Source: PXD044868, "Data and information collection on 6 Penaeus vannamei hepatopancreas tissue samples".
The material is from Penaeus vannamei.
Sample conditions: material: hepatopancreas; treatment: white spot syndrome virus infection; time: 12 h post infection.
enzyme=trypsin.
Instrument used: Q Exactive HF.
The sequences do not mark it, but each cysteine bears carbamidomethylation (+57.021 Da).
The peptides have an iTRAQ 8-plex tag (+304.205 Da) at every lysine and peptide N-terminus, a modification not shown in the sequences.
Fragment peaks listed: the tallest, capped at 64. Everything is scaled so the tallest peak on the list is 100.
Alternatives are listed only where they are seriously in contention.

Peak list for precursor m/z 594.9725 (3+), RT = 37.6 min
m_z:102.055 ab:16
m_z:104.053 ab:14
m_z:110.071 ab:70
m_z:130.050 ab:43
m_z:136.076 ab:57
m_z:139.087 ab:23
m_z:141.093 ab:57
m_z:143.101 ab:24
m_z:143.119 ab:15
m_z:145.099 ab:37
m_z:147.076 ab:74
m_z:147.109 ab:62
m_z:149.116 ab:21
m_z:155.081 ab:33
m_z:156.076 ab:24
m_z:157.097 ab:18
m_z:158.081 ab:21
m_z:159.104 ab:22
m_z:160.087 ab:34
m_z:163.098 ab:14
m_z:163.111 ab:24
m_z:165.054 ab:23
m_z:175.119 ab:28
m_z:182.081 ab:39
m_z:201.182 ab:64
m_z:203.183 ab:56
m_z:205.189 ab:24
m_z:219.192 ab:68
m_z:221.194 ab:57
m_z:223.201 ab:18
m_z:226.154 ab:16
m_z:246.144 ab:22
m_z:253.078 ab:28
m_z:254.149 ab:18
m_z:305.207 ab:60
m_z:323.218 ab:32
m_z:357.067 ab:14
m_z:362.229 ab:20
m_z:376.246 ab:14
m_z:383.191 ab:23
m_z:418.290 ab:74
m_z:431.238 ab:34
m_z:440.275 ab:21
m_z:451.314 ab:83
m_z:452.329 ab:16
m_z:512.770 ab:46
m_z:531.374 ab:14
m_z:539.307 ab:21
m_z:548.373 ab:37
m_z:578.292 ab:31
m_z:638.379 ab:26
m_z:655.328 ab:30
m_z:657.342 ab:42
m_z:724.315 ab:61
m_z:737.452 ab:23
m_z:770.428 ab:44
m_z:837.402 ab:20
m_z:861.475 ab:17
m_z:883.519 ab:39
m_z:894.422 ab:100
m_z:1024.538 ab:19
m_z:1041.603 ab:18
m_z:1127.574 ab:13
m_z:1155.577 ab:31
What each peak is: 147.076 (y1), 246.144 (y2), 861.475 (b5), 431.238 (b5 2+), 1024.538 (b6), 512.770 (b6 2+), 1155.577 (b7), 578.292 (b7 2+), 655.328 (b9 2+), 130.050 (y1-NH3), 1127.574 (a7), 102.055 (imm E), 104.053 (imm M), 136.076 (imm Y)
Best match: RGEVDYMPGVEVQ
ID confidence: 99%
PTMs: only the fixed ones
Chemical formula: C70[13C]7H123N20[15N]O25S
Calculated monoisotopic mass: 1781.8925 Da
Precursor error: +1.8 ppm
Share of listed intensity explained: 20%
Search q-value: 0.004
Protein's organism: Penaeus vannamei
Termini: one end was not made by the enzyme
Order taken from the database: R1-D5, P8-G9, V10-E11